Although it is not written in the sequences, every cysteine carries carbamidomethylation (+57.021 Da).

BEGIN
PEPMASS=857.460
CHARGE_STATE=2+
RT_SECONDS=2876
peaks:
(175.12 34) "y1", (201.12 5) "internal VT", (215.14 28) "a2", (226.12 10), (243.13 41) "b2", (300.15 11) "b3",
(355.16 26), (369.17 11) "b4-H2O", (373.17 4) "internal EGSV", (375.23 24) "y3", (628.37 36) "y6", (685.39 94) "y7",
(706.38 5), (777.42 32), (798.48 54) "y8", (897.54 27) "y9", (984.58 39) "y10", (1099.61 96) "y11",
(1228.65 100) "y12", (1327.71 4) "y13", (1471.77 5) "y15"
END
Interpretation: IEGSVEN[Deamidated]SVLGPGVTVR (highly likely)
Chemical formula: C73H124N20O27 | Explained intensity: 89% | Bonds covered: 12 of 16 | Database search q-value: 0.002

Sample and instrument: The digestion used trypsin. Note that the instrument was Q Exactive.